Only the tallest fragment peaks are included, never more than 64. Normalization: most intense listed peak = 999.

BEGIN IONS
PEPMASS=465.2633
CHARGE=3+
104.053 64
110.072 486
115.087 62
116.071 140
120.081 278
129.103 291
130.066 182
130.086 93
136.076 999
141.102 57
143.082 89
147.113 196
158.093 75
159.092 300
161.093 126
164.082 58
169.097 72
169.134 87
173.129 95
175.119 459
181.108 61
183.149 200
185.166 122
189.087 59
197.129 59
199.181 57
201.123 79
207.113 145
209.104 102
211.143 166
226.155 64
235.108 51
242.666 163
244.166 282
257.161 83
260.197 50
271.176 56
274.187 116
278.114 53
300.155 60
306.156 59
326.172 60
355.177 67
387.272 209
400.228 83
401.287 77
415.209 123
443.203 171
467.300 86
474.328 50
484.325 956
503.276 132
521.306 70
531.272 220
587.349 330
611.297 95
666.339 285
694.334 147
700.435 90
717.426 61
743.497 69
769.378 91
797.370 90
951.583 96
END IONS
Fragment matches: y1 at 175.12, y2 at 274.19, y3 at 387.27, y4 at 484.33, y4++ at 242.67, y8 at 951.58, b2 at 235.11, b4 at 443.20, b6 at 611.30, b6++ at 306.16, b7 at 797.37, y1-NH3 at 158.09, y2-NH3 at 257.16, y4-NH3 at 467.30, a2 at 207.11, a4 at 415.21, a7 at 769.38, int(PA-CO) at 141.10, int(PA) at 169.10, int(AH-CO) at 181.11, int(IP-CO) at 183.15, int(AH) at 209.10, int(IP) at 211.14, int(PAW) at 355.18, imm. H at 110.07, imm. Y at 136.08, imm. W at 159.09
Possible sequences:
* AYAHPAWIPLVR | 99%
PTMs: none; Intensity explained: 56%; Bond coverage: 8 of 11; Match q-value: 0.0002; Organism: Neurospora crassa; Order not shown by the fragments: A1-Y2, A3-H4, P5-A6

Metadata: The sample material stems from Neurospora crassa. Sample conditions: strain: FGSC 2489; genotype: wild type; medium: Vogel's salts, pre-grown on 2% sucrose; treatment: D-galacturonic acid + L-rhamnose; dose: 1 mM each; time: 2 minute. Peptides were produced with trypsin as the protease. Acquisition was done on Q Exactive.